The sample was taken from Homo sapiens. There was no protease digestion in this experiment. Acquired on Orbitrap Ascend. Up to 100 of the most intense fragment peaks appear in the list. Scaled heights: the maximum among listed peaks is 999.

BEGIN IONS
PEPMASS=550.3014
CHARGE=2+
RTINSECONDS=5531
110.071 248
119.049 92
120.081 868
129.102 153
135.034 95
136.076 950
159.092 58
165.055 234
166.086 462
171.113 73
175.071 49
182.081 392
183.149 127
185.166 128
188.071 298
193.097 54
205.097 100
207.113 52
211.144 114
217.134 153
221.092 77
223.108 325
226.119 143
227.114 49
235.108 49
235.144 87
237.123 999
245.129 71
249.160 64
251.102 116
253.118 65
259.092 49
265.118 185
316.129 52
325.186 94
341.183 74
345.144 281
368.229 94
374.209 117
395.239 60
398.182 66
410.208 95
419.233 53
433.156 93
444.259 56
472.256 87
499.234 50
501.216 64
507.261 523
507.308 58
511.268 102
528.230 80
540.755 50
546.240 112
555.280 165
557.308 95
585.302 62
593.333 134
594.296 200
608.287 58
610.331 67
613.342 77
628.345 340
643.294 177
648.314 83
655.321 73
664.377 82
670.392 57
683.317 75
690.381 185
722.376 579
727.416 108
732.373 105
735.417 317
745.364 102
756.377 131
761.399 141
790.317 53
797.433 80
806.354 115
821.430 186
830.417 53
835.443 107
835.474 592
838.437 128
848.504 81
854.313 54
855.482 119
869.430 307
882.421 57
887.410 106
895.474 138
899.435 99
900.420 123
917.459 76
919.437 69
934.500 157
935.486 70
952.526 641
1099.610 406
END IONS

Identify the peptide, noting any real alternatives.
FPQVPYHLV (confidence 99%)

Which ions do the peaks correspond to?
y3 (368.23); y5 (628.35); y6 (727.42); y8 (952.53); b2 (245.13); b4 (472.26); b6 (732.37); b7 (869.43); a2 (217.13); a4 (444.26); internal PQV (325.19); internal PYH (398.18); internal PYHL (511.27); internal PQVPY (585.30); H immonium (110.07); F immonium (120.08); Y immonium (136.08)

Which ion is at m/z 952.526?
That's y8 at m/z 952.526, in other words the last 8 residues (PQVPYHLV), charge 1+.

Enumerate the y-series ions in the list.
y3, y5, y6 and y8.

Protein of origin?
E3 ubiquitin-protein ligase AMFR (AMFR, Q9UKV5), residues 468 to 476.